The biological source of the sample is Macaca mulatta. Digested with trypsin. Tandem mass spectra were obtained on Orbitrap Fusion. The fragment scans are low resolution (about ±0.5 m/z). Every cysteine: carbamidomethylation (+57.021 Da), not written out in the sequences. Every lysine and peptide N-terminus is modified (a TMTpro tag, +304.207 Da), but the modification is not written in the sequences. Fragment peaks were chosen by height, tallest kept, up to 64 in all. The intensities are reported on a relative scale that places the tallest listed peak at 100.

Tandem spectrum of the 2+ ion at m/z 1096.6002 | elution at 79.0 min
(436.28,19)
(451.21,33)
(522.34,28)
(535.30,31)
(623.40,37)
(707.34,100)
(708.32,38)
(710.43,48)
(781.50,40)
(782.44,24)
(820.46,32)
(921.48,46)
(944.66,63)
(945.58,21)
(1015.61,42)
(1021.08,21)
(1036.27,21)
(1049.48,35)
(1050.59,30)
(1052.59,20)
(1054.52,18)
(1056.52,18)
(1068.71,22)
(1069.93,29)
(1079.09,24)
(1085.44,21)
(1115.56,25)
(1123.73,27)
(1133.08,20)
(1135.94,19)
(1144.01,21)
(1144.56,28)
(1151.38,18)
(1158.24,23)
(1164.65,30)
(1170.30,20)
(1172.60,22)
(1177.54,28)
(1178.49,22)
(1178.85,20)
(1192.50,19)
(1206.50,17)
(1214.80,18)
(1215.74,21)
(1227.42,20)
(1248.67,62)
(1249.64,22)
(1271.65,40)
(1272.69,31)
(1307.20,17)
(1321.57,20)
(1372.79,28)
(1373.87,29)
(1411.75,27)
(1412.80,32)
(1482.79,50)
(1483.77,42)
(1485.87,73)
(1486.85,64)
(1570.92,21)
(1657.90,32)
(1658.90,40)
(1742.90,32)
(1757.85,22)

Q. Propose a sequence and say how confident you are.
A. MVGDLTGAQAYASTAK 99%

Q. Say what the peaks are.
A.
mz,ion
707.34,b4
1485.87,y12
1486.85,y12 iso1
944.66,y6
1248.67,b10
1482.79,b12
710.43,y4
921.48,b6
1015.61,y7
1483.77,b12 iso1
1271.65,y10
1658.90,y14 iso1
781.50,y5
708.32,b4 iso1
623.40,y3
1049.48,b8
451.21,y1
1657.90,y14
820.46,b5
535.30,b2
1272.69,y10 iso1
1373.87,y11 iso1
522.34,y2
1177.54,b9
1372.79,y11
1411.75,b11
782.44,y5 iso1
1178.49,b9 iso1
1249.64,b10 iso1
945.58,y6 iso1
436.28,b1
1214.80,y9